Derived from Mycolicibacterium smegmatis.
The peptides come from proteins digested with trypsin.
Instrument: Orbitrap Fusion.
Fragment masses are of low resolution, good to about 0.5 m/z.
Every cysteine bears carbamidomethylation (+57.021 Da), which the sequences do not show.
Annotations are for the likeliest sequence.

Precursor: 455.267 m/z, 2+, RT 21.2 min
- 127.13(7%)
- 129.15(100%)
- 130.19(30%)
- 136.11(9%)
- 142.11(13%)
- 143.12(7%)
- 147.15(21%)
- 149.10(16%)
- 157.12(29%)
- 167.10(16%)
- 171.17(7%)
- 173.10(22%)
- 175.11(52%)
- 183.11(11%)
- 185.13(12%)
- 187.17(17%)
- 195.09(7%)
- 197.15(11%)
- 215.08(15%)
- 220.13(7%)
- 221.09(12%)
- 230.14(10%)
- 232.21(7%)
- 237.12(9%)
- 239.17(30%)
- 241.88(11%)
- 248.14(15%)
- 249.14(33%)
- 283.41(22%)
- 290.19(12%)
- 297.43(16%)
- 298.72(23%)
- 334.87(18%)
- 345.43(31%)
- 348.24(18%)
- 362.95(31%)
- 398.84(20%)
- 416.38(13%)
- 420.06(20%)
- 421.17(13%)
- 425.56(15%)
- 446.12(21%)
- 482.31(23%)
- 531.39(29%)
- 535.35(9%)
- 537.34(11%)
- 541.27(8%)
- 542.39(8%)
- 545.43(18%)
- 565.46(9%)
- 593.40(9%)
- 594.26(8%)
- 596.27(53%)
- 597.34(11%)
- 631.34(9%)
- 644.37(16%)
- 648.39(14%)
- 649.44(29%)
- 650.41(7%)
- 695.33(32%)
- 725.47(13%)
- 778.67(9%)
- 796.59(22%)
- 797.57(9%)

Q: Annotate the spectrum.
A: 175.11 -> y1 +R, 345.43 -> y3 +AV, 482.31 -> y4 +H, 241.88 -> y4 2+, 596.27 -> y5 +N, 298.72 -> y5 2+, 695.33 -> y6 +V, 348.24 -> y6 2+, 796.59 -> y7 +T, 398.84 -> y7 2+, 215.08 -> b2 +LT, 565.46 -> b5 +VNH, 157.12 -> y1-H2O, 197.15 -> b2-H2O, 187.17 -> a2, 597.34 -> y5 iso1, 797.57 -> y7 iso1

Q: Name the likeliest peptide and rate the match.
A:
1. LTVNHAVR	0.99

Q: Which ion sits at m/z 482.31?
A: Assignment for m/z 482.31: y4, i.e. the last 4 residues (HAVR), charge 1+.

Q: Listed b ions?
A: b2 and b5.

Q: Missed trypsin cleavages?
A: Zero.